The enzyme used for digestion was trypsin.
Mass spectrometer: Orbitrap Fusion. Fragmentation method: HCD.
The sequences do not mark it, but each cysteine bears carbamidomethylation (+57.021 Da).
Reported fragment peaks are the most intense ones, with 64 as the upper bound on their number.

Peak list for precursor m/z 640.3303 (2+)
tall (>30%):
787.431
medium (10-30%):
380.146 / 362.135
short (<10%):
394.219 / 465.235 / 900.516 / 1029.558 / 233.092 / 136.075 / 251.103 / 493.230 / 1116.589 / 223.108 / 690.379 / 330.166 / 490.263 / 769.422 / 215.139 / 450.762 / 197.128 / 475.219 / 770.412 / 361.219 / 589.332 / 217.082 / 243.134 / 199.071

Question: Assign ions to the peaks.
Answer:
| m/z | ion |
|---|---|
| 361.22 | y3 +SVR |
| 490.26 | y4 +Q[+0.9840] |
| 589.33 | y5 +V |
| 690.38 | y6 +T |
| 787.43 | y7 +P |
| 394.22 | y7++ |
| 900.52 | y8 +I |
| 450.76 | y8++ |
| 1029.56 | y9 +E |
| 1116.59 | y10 +S |
| 251.10 | b2 +YS |
| 380.15 | b3 +E |
| 493.23 | b4 +I |
| 769.42 | y7-H2O |
| 770.41 | y7-NH3 |
| 233.09 | b2-H2O |
| 362.14 | b3-H2O |
| 475.22 | b4-H2O |
| 223.11 | a2 |
| 465.24 | a4 |
| 199.07 | int(SE-H2O) |
| 215.14 | int(EI-CO) |
| 217.08 | int(SE) |
| 243.13 | int(EI) |
| 330.17 | int(SEI) |
| 136.08 | imm Y |

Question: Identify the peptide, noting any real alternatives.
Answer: YSEIPTVQ[+0.9840]SVR, very high

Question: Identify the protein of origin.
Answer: Putative ABC transporter-binding protein (FEAC_27220, A0A0D8FQH5), residues 364 to 374.

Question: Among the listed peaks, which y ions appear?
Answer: y3, y4, y5, y6, y7, y8, y9 and y10.